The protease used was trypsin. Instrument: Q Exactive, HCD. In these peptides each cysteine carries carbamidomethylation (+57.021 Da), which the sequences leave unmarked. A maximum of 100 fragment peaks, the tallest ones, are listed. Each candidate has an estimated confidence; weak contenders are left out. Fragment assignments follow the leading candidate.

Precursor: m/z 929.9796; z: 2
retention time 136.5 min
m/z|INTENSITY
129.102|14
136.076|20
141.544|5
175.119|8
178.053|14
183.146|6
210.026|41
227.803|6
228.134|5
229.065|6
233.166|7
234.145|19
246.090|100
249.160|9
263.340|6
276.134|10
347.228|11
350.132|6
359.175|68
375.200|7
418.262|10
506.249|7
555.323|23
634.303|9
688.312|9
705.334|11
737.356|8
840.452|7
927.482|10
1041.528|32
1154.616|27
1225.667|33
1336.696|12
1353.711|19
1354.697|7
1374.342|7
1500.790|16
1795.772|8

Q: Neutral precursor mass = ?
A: The calculation (m/z − 1.00728) × 2 returns 1857.945 Da.

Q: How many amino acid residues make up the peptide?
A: The peptide has 17 residues.

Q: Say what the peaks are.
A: 234.145: y2; 347.228: y3; 418.262: y4; 555.323: y5; 840.452: y8; 927.482: y9; 1041.528: y10; 1154.616: y11; 1225.667: y12; 1353.711: y13; 1500.790: y14; 246.090: b2; 359.175: b3; 506.249: b4; 634.303: b5; 705.334: b6; 129.102: y1-H2O; 1336.696: y13-NH3; 229.065: b2-NH3; 688.312: b6-NH3; 228.134: internal NL; 276.134: internal FQ; 375.200: internal NLF

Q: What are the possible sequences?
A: {"MNLFQAINSGLDHALSK": "99%"}

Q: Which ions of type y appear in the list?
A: y2, y3, y4, y5, y8, y9, y10, y11, y12, y13 and y14.

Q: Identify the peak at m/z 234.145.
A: At m/z 234.145: y2, corresponding to the last 2 residues (SK), charge 1+.